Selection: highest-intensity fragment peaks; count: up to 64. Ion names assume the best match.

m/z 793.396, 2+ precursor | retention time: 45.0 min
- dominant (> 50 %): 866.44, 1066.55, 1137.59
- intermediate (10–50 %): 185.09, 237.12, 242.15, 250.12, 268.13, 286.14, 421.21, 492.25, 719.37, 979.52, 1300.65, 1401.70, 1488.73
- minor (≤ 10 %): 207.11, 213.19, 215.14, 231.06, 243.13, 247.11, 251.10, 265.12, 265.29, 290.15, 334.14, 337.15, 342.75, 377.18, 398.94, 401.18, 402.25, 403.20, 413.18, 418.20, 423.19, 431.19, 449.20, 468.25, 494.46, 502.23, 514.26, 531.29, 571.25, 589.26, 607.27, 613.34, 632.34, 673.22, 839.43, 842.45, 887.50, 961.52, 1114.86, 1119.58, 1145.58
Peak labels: 185.09 [b2], 215.14 [int(TL)], 237.12 [int(TY-CO)], 242.15 [int(LQ)], 247.11 [int(TY-H2O)], 265.12 [int(TY)], 268.13 [b3-H2O], 286.14 [b3], 290.15 [y2], 401.18 [y3-NH3], 418.20 [y3], 421.21 [a4], 423.19 [int(STYA)], 431.19 [b4-H2O], 449.20 [b4], 502.23 [b5-H2O], 514.26 [y4-NH3], 531.29 [y4], 589.26 [b6-H2O], 607.27 [b6], 632.34 [y5], 719.37 [y6], 866.44 [y7], 961.52 [y8-H2O], 979.52 [y8], 1066.55 [y9], 1119.58 [y10-H2O], 1137.59 [y10], 1300.65 [y11], 1401.70 [y12], 1488.73 [y13]
Sequences that fit:
1) PSTYASIFSTLQDR | 0.99
Mods: none | Explained intensity: 84% | Backbone bonds with an ion: 12 of 13 | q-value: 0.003 | From protein: DNA topoisomerase 1 (topA, Q8KGB3) | Location: 501-514 | Observed mass: 1584.777 Da | Residues the ladder does not order: D13-R14

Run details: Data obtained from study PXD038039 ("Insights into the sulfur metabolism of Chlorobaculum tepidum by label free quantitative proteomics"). The biological material was derived from Chlorobaculum tepidum TLS. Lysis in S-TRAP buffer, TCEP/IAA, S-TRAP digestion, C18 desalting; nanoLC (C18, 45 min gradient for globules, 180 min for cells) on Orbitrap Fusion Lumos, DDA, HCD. Sample details: material: extracellular sulfur globules; time: 40 hours post incubation. Digestion was done with trypsin. Fragmented using HCD.